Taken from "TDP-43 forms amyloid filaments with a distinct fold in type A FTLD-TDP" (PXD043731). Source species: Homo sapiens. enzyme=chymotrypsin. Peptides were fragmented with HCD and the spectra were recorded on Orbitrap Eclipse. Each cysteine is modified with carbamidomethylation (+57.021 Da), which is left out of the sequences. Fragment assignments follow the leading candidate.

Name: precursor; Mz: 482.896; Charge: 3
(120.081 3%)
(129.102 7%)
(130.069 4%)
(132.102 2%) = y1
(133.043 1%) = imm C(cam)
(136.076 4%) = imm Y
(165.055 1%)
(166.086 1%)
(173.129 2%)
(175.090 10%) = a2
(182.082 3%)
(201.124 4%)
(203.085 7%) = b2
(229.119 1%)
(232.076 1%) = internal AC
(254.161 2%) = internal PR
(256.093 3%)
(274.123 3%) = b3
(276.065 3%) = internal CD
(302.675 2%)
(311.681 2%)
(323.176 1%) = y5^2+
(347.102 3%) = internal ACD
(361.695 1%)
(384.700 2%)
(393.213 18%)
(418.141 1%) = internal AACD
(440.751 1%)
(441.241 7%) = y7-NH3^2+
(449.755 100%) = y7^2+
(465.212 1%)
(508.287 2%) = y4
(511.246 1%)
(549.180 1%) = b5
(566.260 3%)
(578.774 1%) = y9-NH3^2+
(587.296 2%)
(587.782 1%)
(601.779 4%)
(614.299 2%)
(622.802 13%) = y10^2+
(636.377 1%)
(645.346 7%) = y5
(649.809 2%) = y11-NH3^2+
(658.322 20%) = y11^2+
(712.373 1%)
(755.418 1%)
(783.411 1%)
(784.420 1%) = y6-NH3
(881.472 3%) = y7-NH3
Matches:
1. MAACDPRHGRYL, very high
PTMs: only the fixed ones; Theoretical neutral mass: 1445.6656 Da; Share of listed intensity explained: 72%; Bond coverage: 7 of 11; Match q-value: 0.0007; Peptide ends: one end was not made by the enzyme